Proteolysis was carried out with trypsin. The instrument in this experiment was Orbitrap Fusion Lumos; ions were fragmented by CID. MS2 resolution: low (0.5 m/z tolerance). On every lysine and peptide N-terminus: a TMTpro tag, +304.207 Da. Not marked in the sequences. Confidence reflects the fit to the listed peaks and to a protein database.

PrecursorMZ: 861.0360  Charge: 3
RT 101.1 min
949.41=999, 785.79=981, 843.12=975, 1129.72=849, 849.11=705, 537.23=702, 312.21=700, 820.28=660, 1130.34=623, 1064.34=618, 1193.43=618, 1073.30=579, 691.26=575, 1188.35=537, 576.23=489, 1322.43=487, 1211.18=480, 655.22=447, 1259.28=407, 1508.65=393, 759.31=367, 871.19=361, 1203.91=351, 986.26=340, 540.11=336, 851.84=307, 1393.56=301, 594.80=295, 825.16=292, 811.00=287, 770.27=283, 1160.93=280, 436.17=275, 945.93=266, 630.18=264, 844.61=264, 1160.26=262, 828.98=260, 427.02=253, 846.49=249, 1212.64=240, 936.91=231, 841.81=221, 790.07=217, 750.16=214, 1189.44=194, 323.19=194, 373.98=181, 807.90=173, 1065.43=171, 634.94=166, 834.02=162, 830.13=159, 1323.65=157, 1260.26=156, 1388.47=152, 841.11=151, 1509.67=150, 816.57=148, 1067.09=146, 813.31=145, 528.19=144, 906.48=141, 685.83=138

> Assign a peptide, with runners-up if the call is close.
GTLDEEDEEADSDTDDIDHR
Reliability: very strong, 99%
Could also be: -

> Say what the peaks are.
312.21 (y2); 427.02 (y3); 436.17 (y7^2); 537.23 (y9^2); 540.11 (y4); 576.23 (b3); 594.80 (y10^2); 630.18 (y11^2); 655.22 (y5); 685.83 (y12-H2O^2); 691.26 (b4); 750.16 (y13-H2O^2); 759.31 (y13^2); 770.27 (y6); 807.90 (y14-H2O^2); 816.57 (y14^2); 820.28 (b5); 871.19 (y7); 906.48 (b14^2); 936.91 (y16-H2O^2); 945.93 (y16^2); 949.41 (b6); 986.26 (y8); 1064.34 (b7); 1065.43 (b7 13C); 1073.30 (y9); 1188.35 (y10); 1189.44 (y10 13C); 1193.43 (b8); 1203.91 (b19^2); 1259.28 (y11); 1260.26 (y11 13C); 1322.43 (b9); 1388.47 (y12); 1393.56 (b10); 1508.65 (b11); 1509.67 (b11 13C)

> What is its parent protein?
GPN-loop GTPase 1 (Gpn1, Q8VCE2), residues 327 to 346.